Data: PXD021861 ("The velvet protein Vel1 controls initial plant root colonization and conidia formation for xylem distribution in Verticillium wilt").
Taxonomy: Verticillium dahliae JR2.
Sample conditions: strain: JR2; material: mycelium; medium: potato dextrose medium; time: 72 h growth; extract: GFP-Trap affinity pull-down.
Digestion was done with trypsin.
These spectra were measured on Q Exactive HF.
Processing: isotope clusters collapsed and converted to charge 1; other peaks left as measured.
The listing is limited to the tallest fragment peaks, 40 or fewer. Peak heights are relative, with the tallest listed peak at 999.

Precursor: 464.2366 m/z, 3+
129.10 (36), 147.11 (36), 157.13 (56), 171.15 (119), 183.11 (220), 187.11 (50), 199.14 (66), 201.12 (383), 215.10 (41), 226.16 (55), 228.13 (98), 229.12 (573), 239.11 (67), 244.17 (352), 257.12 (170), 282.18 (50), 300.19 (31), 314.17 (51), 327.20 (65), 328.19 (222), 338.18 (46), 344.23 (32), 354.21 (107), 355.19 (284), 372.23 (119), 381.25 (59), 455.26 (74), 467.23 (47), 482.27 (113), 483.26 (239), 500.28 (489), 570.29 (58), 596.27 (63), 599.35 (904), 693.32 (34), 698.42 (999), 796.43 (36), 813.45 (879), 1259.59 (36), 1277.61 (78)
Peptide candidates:
- LLREEGPEEYR (prob. 0.90)
Precursor error: -0.6 ppm
Explained intensity: 4%
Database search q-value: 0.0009
Organism: Verticillium dahliae
Measured neutral mass: 1389.688 Da
Peak labels:
ion	m/z
y2	338.18
y3	467.23
y4	596.27
y5	693.32
y10	1277.61
y10-H2O	1259.59